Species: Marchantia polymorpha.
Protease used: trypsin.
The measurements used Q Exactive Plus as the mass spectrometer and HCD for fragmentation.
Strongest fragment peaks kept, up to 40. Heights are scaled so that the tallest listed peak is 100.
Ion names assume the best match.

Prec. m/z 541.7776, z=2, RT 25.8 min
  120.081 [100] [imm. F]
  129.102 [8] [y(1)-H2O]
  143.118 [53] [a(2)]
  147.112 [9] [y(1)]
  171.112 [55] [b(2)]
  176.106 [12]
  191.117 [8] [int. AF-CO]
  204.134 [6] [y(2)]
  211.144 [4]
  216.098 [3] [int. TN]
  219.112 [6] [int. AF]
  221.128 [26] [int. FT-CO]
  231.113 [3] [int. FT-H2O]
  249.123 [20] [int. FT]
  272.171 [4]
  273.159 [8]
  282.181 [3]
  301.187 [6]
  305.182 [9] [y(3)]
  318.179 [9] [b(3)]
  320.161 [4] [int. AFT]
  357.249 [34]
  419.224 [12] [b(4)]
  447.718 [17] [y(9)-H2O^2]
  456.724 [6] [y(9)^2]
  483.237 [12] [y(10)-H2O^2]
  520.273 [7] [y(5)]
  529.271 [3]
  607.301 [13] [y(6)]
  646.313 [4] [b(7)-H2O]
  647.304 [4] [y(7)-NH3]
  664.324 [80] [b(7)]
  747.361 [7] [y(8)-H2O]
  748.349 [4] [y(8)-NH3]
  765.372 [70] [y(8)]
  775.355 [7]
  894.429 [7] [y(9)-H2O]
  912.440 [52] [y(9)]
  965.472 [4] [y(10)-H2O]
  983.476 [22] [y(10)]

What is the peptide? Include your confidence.
VAFTGSTNTGK, probability 99%

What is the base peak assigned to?
m/z 120.081 is labelled imm. F, which refers to the immonium ion of phenylalanine.

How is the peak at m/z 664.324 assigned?
At m/z 664.324 the ion is b(7), which denotes the first 7 residues (VAFTGST), charge 1+.

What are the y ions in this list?
y1, y2, y3, y5, y6, y8, y9 and y10.